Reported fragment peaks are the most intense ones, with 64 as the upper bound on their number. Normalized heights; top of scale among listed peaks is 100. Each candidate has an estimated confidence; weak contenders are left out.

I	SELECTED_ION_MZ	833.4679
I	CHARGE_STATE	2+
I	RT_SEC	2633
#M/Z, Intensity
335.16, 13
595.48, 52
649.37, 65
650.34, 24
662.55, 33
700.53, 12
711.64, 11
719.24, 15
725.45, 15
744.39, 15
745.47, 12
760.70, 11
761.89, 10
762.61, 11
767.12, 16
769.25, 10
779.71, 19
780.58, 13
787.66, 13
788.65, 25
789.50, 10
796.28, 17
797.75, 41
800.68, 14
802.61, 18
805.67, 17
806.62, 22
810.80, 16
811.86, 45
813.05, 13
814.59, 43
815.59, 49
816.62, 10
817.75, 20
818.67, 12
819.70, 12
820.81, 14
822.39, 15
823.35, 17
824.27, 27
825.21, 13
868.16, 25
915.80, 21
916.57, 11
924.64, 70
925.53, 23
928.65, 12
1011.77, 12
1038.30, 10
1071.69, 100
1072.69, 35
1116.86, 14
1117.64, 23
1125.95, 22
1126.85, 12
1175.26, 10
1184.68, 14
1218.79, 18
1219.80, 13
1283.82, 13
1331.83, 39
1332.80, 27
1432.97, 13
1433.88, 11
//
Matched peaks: 335.16 (y3); 595.48 (y5); 1071.69 (b10); 1072.69 (b10+i); 1184.68 (y10); 1218.79 (b11); 1219.80 (b11+i); 1283.82 (y11); 1331.83 (b12); 1332.80 (b12+i); 1432.97 (b13); 1433.88 (b13+i)
Peptide call: IGIVVGRFNDFITSK, probability 99%
Elemental formula: C77H124N20O21 | Theoretical neutral mass: 1664.9250 Da | Mass error: -2.2 ppm | Backbone bonds with an ion: 6 of 14 | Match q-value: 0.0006 | Stretches of unproven order: I1-V4, G6-D10, S14-K15

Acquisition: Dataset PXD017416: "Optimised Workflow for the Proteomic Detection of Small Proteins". Source organism: Bacillus subtilis subsp. subtilis str. 168. The sample: strain: 168 trp+; material: cells (intracellular proteins); extract: Lys-C digest; method: LTQ Orbitrap Elite, CID. Acquired with CID fragmentation. Fragments were measured at unit resolution, so match them within 0.5 m/z.